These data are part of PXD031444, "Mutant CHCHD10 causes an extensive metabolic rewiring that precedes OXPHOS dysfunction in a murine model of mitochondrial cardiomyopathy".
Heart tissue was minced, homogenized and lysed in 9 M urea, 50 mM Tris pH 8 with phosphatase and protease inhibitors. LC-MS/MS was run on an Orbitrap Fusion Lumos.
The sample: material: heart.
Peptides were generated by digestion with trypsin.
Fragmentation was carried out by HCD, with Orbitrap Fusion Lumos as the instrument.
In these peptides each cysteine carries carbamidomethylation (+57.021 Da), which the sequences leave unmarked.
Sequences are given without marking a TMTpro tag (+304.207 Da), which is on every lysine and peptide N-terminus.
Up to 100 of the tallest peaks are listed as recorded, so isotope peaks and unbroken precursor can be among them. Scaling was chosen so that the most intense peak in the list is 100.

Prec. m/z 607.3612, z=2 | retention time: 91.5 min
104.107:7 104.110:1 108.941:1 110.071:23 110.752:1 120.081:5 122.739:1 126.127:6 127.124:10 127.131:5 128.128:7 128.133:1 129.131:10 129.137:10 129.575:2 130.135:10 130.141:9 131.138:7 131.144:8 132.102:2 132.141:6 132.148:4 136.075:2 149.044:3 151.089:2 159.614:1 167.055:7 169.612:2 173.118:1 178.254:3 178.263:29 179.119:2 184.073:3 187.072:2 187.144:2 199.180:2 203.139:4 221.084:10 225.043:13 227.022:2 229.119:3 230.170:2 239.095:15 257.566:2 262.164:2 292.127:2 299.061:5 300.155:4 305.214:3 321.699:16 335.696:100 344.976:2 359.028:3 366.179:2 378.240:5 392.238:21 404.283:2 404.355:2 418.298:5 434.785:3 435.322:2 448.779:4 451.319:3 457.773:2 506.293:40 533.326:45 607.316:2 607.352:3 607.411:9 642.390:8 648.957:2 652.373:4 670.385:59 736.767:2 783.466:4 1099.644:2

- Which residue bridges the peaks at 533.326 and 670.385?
  A residue mass of 137.059, that of histidine (H), matches the observed gap of 137.059.

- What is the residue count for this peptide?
  Its length is 8 residues.

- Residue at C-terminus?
  The residue is leucine or isoleucine (L/I).

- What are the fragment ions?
  670.385 b3; 533.326 b2; 506.293 b6++; 110.071 immonium H; 392.238 b4++; 130.135 reporter; 127.124 reporter; 129.137 reporter; 129.131 reporter; 130.141 reporter; 131.144 reporter; 642.390 a3; 128.128 reporter; 131.138 reporter; 126.127 reporter; 132.141 reporter; 127.131 reporter; 418.298 b1; 132.148 reporter; 203.139 y2; 300.155 y3-H2O; 783.466 b4; 448.779 b5++; 652.373 b3-H2O; 229.119 int. LD; 305.214 tag ion; 187.072 int. DA; 366.179 int. DHI; 128.133 reporter

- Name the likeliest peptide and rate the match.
  IDHILDAL
Est. probability: 0.98
Alternative assignments: none close